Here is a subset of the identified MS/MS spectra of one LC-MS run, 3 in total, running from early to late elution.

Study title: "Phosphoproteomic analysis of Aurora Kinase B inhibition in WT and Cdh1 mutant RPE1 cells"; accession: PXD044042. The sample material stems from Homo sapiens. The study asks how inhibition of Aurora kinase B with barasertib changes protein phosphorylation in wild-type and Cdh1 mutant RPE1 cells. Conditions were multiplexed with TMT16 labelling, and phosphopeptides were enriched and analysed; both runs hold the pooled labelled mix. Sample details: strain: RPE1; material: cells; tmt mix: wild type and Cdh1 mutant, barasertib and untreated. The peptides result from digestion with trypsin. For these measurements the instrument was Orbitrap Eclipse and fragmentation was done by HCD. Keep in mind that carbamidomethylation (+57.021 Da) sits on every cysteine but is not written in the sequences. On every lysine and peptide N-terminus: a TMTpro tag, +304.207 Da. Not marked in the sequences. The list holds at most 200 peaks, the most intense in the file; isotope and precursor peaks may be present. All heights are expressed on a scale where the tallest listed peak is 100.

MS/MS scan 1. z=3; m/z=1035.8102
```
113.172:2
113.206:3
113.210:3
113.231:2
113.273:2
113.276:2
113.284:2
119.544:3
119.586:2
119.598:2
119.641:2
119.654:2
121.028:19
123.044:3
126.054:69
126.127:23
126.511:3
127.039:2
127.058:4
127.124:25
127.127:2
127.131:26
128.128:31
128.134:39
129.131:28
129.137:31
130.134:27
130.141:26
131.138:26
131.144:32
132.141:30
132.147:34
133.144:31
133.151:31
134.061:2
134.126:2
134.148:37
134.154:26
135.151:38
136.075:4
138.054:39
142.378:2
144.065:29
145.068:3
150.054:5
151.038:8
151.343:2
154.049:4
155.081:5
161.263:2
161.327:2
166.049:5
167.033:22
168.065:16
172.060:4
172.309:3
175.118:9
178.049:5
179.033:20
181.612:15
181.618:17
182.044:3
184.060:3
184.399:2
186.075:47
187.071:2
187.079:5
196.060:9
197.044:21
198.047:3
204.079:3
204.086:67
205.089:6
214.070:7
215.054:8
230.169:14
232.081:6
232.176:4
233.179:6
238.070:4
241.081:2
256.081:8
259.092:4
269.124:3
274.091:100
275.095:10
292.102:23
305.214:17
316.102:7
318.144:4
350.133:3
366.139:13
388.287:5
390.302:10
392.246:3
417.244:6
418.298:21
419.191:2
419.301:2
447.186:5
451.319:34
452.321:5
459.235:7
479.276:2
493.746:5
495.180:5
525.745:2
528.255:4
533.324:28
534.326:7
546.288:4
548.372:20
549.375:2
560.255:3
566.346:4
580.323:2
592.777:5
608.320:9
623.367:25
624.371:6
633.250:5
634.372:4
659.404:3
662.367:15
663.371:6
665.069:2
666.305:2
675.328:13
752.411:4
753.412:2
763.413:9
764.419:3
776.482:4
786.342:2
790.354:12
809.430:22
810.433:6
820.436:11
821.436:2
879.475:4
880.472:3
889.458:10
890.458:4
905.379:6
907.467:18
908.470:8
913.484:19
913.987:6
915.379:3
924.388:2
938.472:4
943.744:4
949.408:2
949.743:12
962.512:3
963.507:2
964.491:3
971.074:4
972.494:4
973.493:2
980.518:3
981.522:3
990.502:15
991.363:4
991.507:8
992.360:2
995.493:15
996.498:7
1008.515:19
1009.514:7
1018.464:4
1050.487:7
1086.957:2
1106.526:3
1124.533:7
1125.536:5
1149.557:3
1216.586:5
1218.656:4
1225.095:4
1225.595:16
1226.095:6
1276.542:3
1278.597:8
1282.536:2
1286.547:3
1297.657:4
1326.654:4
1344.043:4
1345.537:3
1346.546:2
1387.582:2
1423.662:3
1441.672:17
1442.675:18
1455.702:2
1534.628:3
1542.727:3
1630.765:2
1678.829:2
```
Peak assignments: [(451.319, "y1"), (566.346, "y2"), (623.367, "y3"), (752.411, "y4"), (809.430, "y5"), (938.472, "y6"), (995.493, "y7"), (1124.533, "y8"), (1441.672, "y11"), (418.298, "b1"), (533.324, "b2"), (662.367, "b3"), (763.413, "b4"), (820.436, "b5"), (907.467, "b6"), (1008.515, "b7"), (1106.526, "y8-18"), (1423.662, "y11-18"), (889.458, "b6-18"), (990.502, "b7-18"), (390.302, "a1"), (634.372, "a3"), (879.475, "a6"), (980.518, "a7"), (138.054, "ox HexNAc fragment"), (144.065, "ox HexNAc fragment"), (168.065, "ox HexNAc-2H2O"), (186.075, "ox HexNAc-H2O"), (204.086, "ox HexNAc"), (274.091, "ox NeuAc-H2O"), (292.102, "ox NeuAc"), (366.139, "ox HexHexNAc"), (1225.095, "Y0(2+)"), (155.081, "int PG"), (187.071, "int EG"), (318.144, "int PGY"), (350.133, "int GYE"), (419.191, "int TPGY"), (447.186, "int PGYE"), (633.250, "int PGYEGE"), (136.075, "Y immonium"), (305.214, "whole tag"), (126.127, "reporter"), (127.124, "reporter"), (127.127, "reporter"), (127.131, "reporter"), (128.128, "reporter"), (128.134, "reporter"), (129.131, "reporter"), (129.137, "reporter"), (130.134, "reporter"), (130.141, "reporter"), (131.138, "reporter"), (131.144, "reporter"), (132.141, "reporter"), (132.147, "reporter"), (133.144, "reporter"), (133.151, "reporter"), (134.148, "reporter"), (134.154, "reporter"), (135.151, "reporter"), (145.068, "ox HexNAc fragment 13C"), (187.079, "ox HexNAc-H2O 13C"), (205.089, "ox HexNAc 13C"), (275.095, "ox NeuAc-H2O 13C"), (419.301, "b1 13C"), (452.321, "y1 13C"), (534.326, "b2 13C"), (624.371, "y3 13C"), (663.371, "b3 13C"), (753.412, "y4 13C"), (764.419, "b4 13C"), (810.433, "y5 13C"), (821.436, "b5 13C"), (880.472, "a6 13C"), (890.458, "b6-18 13C"), (908.470, "b6 13C"), (981.522, "a7 13C"), (991.507, "b7-18 13C"), (996.498, "y7 13C"), (1009.514, "b7 13C"), (1125.536, "y8 13C"), (1442.675, "y11 13C")]
Proposed peptide: IDETGSTPGYEGEGEGDK with O-linked sugar of composition HexNAc1Hex1NeuAc1 (+656.228 Da) (unlocalised)
Reliability: probable, 90%
Observed mass: 3104.409 Da

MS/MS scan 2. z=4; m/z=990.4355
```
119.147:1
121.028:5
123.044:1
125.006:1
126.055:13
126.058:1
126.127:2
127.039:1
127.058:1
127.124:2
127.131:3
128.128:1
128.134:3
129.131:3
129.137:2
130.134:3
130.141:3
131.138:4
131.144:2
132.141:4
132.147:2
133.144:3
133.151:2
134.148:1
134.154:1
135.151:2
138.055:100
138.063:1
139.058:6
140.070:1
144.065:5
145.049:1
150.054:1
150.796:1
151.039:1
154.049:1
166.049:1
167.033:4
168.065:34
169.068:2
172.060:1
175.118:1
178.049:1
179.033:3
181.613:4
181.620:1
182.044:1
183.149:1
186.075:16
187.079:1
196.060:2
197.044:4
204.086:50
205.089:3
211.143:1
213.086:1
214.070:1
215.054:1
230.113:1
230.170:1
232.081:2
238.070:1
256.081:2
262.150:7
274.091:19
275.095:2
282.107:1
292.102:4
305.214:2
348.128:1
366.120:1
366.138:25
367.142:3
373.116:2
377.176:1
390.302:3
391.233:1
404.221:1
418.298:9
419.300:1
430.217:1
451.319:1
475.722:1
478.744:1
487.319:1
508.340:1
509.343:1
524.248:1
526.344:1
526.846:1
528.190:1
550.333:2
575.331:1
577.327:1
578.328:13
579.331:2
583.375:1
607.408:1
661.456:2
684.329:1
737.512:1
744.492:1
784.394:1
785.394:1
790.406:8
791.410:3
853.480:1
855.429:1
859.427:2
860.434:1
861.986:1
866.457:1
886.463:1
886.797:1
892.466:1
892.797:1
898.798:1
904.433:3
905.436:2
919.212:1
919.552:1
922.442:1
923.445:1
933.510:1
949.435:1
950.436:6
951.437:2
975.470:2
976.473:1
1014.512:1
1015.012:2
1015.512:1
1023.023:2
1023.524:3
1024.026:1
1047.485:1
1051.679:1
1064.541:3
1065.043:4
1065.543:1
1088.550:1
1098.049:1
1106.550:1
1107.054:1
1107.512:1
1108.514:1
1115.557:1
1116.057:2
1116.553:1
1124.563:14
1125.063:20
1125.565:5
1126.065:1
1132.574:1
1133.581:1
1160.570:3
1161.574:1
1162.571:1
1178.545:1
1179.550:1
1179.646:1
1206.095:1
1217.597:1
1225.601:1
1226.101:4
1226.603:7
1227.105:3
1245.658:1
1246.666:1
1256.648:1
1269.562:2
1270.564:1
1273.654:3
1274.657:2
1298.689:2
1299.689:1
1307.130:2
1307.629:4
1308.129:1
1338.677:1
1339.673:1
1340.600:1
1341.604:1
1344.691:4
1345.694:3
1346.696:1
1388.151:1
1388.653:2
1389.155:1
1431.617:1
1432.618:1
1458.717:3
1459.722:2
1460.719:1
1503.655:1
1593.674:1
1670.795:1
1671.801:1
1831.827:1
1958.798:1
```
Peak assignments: [(262.150, "y2"), (377.176, "y3"), (418.298, "b1"), (578.328, "b2"), (790.406, "b4"), (950.436, "b5"), (1160.570, "b7"), (1273.654, "b8"), (1344.691, "b9"), (390.302, "a1"), (550.333, "a2"), (922.442, "a5"), (1132.574, "a7"), (1245.658, "a8"), (138.055, "ox HexNAc fragment"), (144.065, "ox HexNAc fragment"), (168.065, "ox HexNAc-2H2O"), (186.075, "ox HexNAc-H2O"), (204.086, "ox HexNAc"), (274.091, "ox NeuAc-H2O"), (292.102, "ox NeuAc"), (366.138, "ox HexHexNAc"), (1023.023, "Y0(2+)"), (1124.563, "Y1(2+)"), (1226.101, "Y2(2+)"), (1307.130, "Y3(2+)"), (183.149, "int PL-28"), (211.143, "int PL"), (213.086, "int PD"), (373.116, "int CPD"), (305.214, "whole tag"), (126.127, "reporter"), (127.124, "reporter"), (127.131, "reporter"), (128.128, "reporter"), (128.134, "reporter"), (129.131, "reporter"), (129.137, "reporter"), (130.134, "reporter"), (130.141, "reporter"), (131.138, "reporter"), (131.144, "reporter"), (132.141, "reporter"), (132.147, "reporter"), (133.144, "reporter"), (133.151, "reporter"), (134.148, "reporter"), (134.154, "reporter"), (135.151, "reporter"), (139.058, "ox HexNAc fragment 13C"), (169.068, "ox HexNAc-2H2O 13C"), (187.079, "ox HexNAc-H2O 13C"), (205.089, "ox HexNAc 13C"), (275.095, "ox NeuAc-H2O 13C"), (367.142, "ox HexHexNAc 13C"), (419.300, "b1 13C"), (579.331, "b2 13C"), (791.410, "b4 13C"), (923.445, "a5 13C"), (951.437, "b5 13C"), (1023.524, "Y0(2+) 13C"), (1024.026, "Y0(2+) 13C2"), (1125.063, "Y1(2+) 13C"), (1125.565, "Y1(2+) 13C2"), (1126.065, "Y1(2+) 13C3"), (1133.581, "a7 13C"), (1161.574, "b7 13C"), (1162.571, "b7 13C2"), (1226.603, "Y2(2+) 13C"), (1227.105, "Y2(2+) 13C2"), (1246.666, "a8 13C"), (1274.657, "b8 13C"), (1307.629, "Y3(2+) 13C"), (1308.129, "Y3(2+) 13C2"), (1345.694, "b9 13C"), (1346.696, "b9 13C2")]
Proposed peptide: LCPDCPLLAPLN[+1913.6770]DSR
Reliability: probable, 90%
PTMs: an N-glycan of composition HexNAc4Hex5NeuAc1 on N12
Mass error: -1.2 ppm
Matched intensity: 76%
Organism: Bos taurus
Observed mass: 3957.713 Da

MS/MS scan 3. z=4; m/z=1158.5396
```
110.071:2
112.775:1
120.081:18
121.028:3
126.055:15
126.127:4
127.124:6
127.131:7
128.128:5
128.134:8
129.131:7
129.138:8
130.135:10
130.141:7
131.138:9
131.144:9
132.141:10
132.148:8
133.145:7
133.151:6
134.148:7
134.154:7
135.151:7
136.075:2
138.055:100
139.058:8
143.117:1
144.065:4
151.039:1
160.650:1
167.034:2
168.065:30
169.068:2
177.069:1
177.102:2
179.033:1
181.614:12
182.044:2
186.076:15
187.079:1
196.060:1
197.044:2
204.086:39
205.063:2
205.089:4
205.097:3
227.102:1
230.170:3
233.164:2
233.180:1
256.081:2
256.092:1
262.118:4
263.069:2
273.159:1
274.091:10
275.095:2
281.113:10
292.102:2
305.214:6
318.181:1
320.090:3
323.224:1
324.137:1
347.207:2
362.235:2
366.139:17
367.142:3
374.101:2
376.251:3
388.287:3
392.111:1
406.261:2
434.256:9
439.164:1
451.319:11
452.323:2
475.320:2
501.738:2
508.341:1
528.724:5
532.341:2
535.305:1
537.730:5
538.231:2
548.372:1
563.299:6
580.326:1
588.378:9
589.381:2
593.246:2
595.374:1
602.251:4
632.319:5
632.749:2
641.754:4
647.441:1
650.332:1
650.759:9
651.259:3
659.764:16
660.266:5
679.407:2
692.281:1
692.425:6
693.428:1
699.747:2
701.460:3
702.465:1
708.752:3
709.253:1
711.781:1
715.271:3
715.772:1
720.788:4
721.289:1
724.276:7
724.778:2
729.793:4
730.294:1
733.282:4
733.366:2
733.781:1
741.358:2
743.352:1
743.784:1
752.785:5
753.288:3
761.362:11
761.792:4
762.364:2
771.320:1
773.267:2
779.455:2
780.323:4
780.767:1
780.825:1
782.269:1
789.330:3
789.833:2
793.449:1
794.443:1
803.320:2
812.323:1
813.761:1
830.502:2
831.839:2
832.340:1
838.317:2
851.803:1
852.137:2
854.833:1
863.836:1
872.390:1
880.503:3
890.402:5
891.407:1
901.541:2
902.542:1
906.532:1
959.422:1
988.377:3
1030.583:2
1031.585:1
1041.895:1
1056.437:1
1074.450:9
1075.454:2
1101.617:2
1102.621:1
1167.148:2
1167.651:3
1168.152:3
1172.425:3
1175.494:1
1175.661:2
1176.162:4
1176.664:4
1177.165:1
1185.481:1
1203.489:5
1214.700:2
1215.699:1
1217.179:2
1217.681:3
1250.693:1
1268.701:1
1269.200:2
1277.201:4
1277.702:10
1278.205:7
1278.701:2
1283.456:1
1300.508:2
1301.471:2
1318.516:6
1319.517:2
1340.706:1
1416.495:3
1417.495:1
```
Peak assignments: [(451.319, "y1"), (588.378, "y2"), (701.460, "y3"), (830.502, "y4"), (901.541, "y5"), (1030.583, "y6"), (1101.617, "y7"), (1214.700, "y8"), (362.235, "b1"), (475.320, "b2"), (532.341, "b3"), (679.407, "b4"), (138.055, "ox HexNAc fragment"), (144.065, "ox HexNAc fragment"), (168.065, "ox HexNAc-2H2O"), (186.076, "ox HexNAc-H2O"), (204.086, "ox HexNAc"), (274.091, "ox NeuAc-H2O"), (292.102, "ox NeuAc"), (366.139, "ox HexHexNAc"), (1175.661, "Y0(2+)"), (1277.201, "Y1(2+)"), (177.102, "int GF-28"), (205.097, "int GF"), (262.118, "int FN"), (318.181, "int LGF"), (110.071, "H immonium"), (120.081, "F immonium"), (305.214, "whole tag"), (126.127, "reporter"), (127.124, "reporter"), (127.131, "reporter"), (128.128, "reporter"), (128.134, "reporter"), (129.131, "reporter"), (129.138, "reporter"), (130.135, "reporter"), (130.141, "reporter"), (131.138, "reporter"), (131.144, "reporter"), (132.141, "reporter"), (132.148, "reporter"), (133.145, "reporter"), (133.151, "reporter"), (134.148, "reporter"), (134.154, "reporter"), (135.151, "reporter"), (139.058, "ox HexNAc fragment 13C"), (169.068, "ox HexNAc-2H2O 13C"), (187.079, "ox HexNAc-H2O 13C"), (205.089, "ox HexNAc 13C"), (275.095, "ox NeuAc-H2O 13C"), (367.142, "ox HexHexNAc 13C"), (452.323, "y1 13C"), (589.381, "y2 13C"), (702.465, "y3 13C"), (902.542, "y5 13C"), (1031.585, "y6 13C"), (1102.621, "y7 13C"), (1176.162, "Y0(2+) 13C"), (1176.664, "Y0(2+) 13C2"), (1177.165, "Y0(2+) 13C3"), (1215.699, "y8 13C"), (1277.702, "Y1(2+) 13C"), (1278.205, "Y1(2+) 13C2"), (1278.701, "Y1(2+) 13C3")]
Proposed peptide: GLGFN[+2278.8092]LTELAEAEIHK picked at isotope +2
Reliability: probable, 90%
PTMs: an N-glycan of composition HexNAc5Hex6NeuAc1 on N5
Matched intensity: 57%
Organism: Bos taurus
Observed mass: 4630.129 Da (M+2 peak)